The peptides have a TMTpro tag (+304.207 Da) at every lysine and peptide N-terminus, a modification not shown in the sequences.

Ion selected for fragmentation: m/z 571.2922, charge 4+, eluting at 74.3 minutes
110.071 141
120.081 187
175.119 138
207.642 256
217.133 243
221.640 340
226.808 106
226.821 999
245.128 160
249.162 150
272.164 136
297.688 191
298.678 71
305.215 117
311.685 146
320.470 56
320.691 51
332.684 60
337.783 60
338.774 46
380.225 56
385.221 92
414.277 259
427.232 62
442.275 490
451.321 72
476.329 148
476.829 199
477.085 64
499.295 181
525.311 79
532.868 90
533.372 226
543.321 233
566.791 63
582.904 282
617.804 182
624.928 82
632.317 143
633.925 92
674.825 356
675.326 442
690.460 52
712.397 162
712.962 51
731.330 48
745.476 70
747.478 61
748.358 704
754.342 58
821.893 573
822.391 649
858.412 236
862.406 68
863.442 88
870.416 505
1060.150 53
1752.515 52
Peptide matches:
  HTPFFNGYRPQ[Deamidated]FYFR, probability 0.95
Mods: deamidation on Q11 | Mass error: +0.2 ppm | Matched intensity: 61% | Backbone bonds with an ion: 9 of 14 | Neutral mass: 2281.140 Da
Peak identities:
  110.07 H immonium
  120.08 F immonium
  175.12 y1
  217.13 internal PF-CO
  221.64 b1 2+
  245.13 internal PF
  272.16 b2 2+
  305.22 intact tag
  311.69 b3-H2O 2+
  320.69 b3 2+
  385.22 b4-H2O 2+
  414.28 a1
  442.28 b1
  525.31 b2-H2O
  543.32 b2
  566.79 parent-H2O 4+
  617.80 y9 2+
  632.32 y4
  674.83 y10 2+
  675.33 y10 2+ iso1
  748.36 y11 2+
  821.89 y12 2+
  822.39 y12 2+ iso1
  858.41 y6
  870.42 y13 2+

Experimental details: Enzymatic digestion was performed using trypsin. The spectra were recorded on Orbitrap Fusion Lumos.